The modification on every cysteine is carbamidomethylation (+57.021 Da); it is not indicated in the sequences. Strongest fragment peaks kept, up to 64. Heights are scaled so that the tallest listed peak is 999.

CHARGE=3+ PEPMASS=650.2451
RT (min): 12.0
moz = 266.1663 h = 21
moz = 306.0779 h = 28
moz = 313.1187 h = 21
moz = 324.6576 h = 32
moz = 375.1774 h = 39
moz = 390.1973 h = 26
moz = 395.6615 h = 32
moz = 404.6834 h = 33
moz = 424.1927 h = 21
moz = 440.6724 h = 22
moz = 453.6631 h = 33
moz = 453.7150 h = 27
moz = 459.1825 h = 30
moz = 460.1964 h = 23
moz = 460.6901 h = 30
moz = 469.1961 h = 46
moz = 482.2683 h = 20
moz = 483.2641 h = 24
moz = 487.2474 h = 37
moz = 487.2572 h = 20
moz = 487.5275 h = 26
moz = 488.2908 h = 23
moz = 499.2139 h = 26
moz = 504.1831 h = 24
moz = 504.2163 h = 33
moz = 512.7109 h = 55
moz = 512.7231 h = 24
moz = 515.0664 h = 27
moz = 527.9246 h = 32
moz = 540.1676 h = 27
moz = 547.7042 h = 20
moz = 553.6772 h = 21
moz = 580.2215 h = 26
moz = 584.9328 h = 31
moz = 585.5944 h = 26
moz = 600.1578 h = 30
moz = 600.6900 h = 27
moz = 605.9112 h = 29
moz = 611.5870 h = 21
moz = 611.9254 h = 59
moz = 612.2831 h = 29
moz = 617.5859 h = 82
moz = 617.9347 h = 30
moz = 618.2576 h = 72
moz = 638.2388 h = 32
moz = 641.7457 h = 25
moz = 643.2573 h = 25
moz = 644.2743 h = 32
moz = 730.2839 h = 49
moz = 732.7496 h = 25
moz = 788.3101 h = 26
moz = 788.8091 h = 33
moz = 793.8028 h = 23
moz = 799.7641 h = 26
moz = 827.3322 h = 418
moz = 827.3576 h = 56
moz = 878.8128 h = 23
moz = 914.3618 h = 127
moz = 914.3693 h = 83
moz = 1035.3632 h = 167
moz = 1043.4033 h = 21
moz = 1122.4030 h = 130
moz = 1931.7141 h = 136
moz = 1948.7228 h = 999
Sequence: HKSES[Phospho]PCESPY[Phospho]PNEK
Confidence: 85%
Competing matches: HKS[Phospho]ESPCESPY[Phospho]PNEK [15%]
Modifications: phosphorylation on S5 and phosphorylation on Y11
Elemental formula: C75H115N21O34P2S
Calculated monoisotopic mass: 1947.7111 Da
Error: +1.2 ppm
Intensity explained: 60%
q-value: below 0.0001
Protein match: THO complex subunit 2 (THOC2, Q8NI27)
Taxon: Homo sapiens
Order not shown by the fragments: H1-K2, S3-C7, N13-K15
Labelled peaks (best match): 266.1663 = b2, 324.6576 = b6-H3PO4++, 390.1973 = y3, 453.6631 = b7++, 469.1961 = b8-H3PO4++, 487.2474 = y4, 512.7109 = b9-H3PO4++, 617.5859 = precursor-H3PO4+++, 641.7457 = y10-H2O++, 730.2839 = y5, 788.3101 = b13-H3PO4++, 788.8091 = b13-H3PO4++ iso1, 827.3322 = y6, 914.3693 = y7, 1035.3632 = b8, 1043.4033 = y8, 1122.4030 = b9, 1948.7228 = precursor

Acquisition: Sample origin: Homo sapiens. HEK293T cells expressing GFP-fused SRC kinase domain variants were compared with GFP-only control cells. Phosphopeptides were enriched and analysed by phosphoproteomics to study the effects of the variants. The sample: strain: HEK293T; material: cell lysate; extract: TiO2 phosphopeptide enrichment. Digestion enzyme: trypsin.